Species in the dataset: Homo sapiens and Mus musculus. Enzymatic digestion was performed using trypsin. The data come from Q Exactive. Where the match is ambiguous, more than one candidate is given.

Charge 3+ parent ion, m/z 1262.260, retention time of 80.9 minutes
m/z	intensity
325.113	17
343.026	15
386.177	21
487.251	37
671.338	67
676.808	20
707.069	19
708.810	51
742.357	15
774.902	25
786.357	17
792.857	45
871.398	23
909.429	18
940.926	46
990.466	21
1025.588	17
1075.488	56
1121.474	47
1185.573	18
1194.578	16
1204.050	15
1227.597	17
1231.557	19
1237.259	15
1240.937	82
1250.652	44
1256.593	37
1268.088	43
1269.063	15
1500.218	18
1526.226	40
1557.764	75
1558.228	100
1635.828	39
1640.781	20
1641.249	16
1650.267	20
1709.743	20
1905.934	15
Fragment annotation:
precursor-CH4SO^3	1240.937
y(7)	671.338
b(21)^2	1075.488
b(12)^2	708.810
b(18)^2	940.926
b(14)^2	792.857
y(13)	1250.652
b(25)^2	1268.088
y(17)	1635.828
precursor-NH3^3	1256.593
y(5)	487.251
b(7)	871.398
b(3)	386.177
b(33)-H2O^2	1640.781
b(30)^2	1500.218
y(8)	786.357
b(33)-NH3^2	1641.249
b(24)^2	1204.050
b(6)	742.357
Top hit: NRDRAEEPM(ox)ATEPAPAGAPGDLGSQPPAAKDPSPSVQG
Reliability: 0.90
Alternative assignments: -
Modified residues: oxidation on M9 | Calculated mass: 3783.7758 Da | Explained intensity: 55% | Cleavages seen: 12 of 37 | From protein: Clustered mitochondria protein homolog (CLUH, O75153) | Location: 1272-1309